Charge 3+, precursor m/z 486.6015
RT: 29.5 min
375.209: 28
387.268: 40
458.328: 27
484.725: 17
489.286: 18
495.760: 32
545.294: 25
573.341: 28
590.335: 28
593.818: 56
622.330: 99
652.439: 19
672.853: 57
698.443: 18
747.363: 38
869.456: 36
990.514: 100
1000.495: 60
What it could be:
1. ITGPVGK(cam)EMLMPK, probability 0.30
2. LTGPVGK(cam)EMLMPK, probability 0.30
3. ITGPVGKE(cam)MLMPK, probability 0.05
4. ITGPVGKEM(cam)LMPK, probability 0.05
Measured neutral mass: 1456.783 Da
Assignments, assuming the first: {"375.209": "y3", "495.760": "y8^2+", "545.294": "y9^2+", "593.818": "y10^2+", "622.330": "y11^2+", "672.853": "y12^2+", "990.514": "y8"}

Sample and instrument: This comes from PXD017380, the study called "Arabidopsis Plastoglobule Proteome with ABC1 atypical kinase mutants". The sample was taken from Arabidopsis thaliana. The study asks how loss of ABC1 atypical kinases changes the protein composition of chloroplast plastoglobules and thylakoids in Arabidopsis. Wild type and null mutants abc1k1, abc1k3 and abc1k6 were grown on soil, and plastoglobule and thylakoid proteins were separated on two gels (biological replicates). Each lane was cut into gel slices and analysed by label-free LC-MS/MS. Recorded for this sample: strain: Col-0; time: 2.5 weeks growth; medium: soil, 16 hour photoperiod. The protease here was trypsin. Spectrometer: Q Exactive.